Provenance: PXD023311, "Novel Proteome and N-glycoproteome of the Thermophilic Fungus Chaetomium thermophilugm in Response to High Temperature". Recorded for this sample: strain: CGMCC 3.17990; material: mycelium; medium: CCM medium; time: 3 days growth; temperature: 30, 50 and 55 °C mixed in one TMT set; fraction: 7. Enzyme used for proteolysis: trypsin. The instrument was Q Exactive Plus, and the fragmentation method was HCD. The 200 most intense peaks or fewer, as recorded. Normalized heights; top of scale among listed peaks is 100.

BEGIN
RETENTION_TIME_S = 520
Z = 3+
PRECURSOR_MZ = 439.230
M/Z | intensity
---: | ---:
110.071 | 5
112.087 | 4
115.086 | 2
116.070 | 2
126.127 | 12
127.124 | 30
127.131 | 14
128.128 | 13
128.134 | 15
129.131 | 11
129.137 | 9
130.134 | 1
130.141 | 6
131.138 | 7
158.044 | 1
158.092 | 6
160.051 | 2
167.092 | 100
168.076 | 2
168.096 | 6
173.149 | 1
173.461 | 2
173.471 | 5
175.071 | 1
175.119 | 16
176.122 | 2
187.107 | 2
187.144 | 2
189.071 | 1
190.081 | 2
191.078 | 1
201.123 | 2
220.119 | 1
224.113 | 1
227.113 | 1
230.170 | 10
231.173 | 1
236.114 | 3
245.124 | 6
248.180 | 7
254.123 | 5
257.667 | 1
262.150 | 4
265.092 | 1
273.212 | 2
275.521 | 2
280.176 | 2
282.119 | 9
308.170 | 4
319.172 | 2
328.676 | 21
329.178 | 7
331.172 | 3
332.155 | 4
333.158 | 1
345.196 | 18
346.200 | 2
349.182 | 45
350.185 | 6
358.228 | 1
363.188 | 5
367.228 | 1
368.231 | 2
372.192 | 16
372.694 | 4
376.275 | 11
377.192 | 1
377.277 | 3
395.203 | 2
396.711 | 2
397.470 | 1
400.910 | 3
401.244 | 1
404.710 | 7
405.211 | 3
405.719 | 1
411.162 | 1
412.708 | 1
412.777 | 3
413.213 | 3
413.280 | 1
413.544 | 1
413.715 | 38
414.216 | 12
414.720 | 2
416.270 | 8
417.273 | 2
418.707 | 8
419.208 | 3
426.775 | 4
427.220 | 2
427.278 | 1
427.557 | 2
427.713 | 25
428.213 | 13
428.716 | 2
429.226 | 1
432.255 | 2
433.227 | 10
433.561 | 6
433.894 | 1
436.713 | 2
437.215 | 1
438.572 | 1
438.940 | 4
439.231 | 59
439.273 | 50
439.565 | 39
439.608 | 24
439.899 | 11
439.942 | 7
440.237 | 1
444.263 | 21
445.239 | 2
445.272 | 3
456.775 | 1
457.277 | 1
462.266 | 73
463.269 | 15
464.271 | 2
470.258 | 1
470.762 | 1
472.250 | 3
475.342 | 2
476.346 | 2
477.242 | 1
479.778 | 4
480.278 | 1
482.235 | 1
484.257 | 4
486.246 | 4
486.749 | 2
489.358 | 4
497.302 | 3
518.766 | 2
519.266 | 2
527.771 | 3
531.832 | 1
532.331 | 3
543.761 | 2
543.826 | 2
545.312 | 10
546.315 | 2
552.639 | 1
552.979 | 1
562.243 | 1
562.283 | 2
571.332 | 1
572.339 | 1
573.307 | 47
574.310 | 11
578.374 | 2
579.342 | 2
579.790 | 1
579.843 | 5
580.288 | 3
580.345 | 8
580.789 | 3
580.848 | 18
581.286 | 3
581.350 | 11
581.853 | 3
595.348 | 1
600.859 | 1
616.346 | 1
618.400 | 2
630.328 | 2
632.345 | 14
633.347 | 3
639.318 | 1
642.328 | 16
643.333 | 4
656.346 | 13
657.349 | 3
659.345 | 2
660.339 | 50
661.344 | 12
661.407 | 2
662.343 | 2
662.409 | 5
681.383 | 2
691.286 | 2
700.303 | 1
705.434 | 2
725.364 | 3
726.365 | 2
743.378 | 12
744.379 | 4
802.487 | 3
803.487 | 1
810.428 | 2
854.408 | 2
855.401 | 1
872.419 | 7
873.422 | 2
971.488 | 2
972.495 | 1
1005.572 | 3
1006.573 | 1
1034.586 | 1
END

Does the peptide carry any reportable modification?
Yes - a TMT 6/10/11-plex tag on the N-terminus and carbamidomethylation on H5.

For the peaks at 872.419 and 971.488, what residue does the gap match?
Delta = 99.069; match: valine (V) (residue mass 99.068).

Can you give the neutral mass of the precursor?
1314.668 Da, the result of (m/z minus 1.00728) times 3.

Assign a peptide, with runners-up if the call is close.
[+229.1629]-DVESH[+57.0215]LSSR - high

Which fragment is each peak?
175.12	y1+
262.15	y2+
349.18	y3+
462.27	y4+
656.35	y5+
328.68	y5++
743.38	y6+
372.19	y6++
872.42	y7+
436.71	y7++
971.49	y8+
486.25	y8++
345.20	b1+
444.26	b2+
573.31	b3+
660.34	b4+
427.71	b5++
484.26	b6++
527.77	b7++
158.09	y1-NH3+
245.12	y2-NH3+
331.17	y3-H2O+
332.16	y3-NH3+
445.24	y4-NH3+
639.32	y5-NH3+
725.36	y6-H2O+
363.19	y6-H2O++
855.40	y7-NH3+
477.24	y8-H2O++
642.33	b4-H2O+
418.71	b5-H2O++
518.77	b7-H2O++
562.28	b8-H2O++
416.27	a2+
545.31	a3+
632.35	a4+
433.23	prec-H2O+++
439.23	prec+++
175.07	internal-SS
201.12	internal-LS
254.12	internal-SH[+57.0215]-CO
280.18	internal-H[+57.0215]L-CO
282.12	internal-SH[+57.0215]
308.17	internal-H[+57.0215]L
377.19	internal-SH[+57.0215]L-H2O
395.20	internal-SH[+57.0215]L
411.16	internal-ESH[+57.0215]
482.24	internal-SH[+57.0215]LS
110.07	imm(H)
112.09	imm(R-NH3)
230.17	tag ion
126.13	reporter
127.12	reporter
127.13	reporter
128.13	reporter
128.13	reporter
129.13	reporter
129.14	reporter
130.13	reporter
130.14	reporter
131.14	reporter
176.12	y1+ M+1
231.17	tag ion M+1
329.18	y5++ M+1
333.16	y3-NH3+ M+1
346.20	b1+ M+1
350.19	y3+ M+1
372.69	y6++ M+1
417.27	a2+ M+1
419.21	b5-H2O++ M+1
428.21	b5++ M+1
428.72	b5++ M+2
433.56	prec-H2O+++ M+1
433.89	prec-H2O+++ M+2
437.22	y7++ M+1
439.57	prec+++ M+1
439.90	prec+++ M+2
440.24	prec+++ M+3
463.27	y4+ M+1
464.27	y4+ M+2
486.75	y8++ M+1
519.27	b7-H2O++ M+1
546.32	a3+ M+1
574.31	b3+ M+1
633.35	a4+ M+1
643.33	b4-H2O+ M+1
657.35	y5+ M+1
661.34	b4+ M+1
662.34	b4+ M+2
726.37	y6-H2O+ M+1
744.38	y6+ M+1
873.42	y7+ M+1
972.50	y8+ M+1